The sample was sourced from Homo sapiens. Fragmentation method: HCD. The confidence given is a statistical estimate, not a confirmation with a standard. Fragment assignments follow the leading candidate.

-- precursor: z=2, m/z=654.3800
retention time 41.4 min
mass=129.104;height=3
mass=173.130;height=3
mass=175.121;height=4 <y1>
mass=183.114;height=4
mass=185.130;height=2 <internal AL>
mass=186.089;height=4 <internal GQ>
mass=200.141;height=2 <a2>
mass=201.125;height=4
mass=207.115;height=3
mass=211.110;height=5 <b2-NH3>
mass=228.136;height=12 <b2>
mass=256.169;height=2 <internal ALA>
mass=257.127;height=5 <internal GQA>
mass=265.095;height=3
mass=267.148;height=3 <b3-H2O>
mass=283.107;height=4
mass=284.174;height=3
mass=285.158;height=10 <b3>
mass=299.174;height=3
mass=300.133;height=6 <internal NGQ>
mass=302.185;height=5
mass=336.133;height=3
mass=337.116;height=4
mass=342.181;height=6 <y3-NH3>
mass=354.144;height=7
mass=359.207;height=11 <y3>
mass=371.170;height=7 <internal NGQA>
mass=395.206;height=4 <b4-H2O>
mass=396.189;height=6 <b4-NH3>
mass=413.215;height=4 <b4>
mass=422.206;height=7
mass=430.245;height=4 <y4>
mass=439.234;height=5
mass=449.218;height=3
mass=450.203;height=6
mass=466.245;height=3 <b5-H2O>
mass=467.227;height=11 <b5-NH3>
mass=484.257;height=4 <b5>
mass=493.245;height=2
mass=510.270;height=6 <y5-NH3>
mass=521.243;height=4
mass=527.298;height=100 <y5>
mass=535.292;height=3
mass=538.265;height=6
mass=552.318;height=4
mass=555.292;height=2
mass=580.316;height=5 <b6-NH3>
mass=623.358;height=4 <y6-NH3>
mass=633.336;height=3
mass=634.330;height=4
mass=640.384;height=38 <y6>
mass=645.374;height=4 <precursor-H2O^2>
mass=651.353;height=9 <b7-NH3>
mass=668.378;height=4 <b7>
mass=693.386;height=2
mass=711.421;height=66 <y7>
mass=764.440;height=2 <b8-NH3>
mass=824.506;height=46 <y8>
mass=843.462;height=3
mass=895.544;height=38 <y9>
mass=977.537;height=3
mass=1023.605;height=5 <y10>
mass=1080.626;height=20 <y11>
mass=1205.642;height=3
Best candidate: LNGQALALPAPSR - 0.98
Modifications: none
Intensity explained: 81%
Backbone bonds with an ion: 10 of 12
Source protein: Probable threonine protease PRSS50 (PRSS50, Q9UI38)
Residues: 357-369
Taxon: Homo sapiens
Observed mass: 1306.745 Da
Order not fixed by the main ion series: L1-N2, P11-S12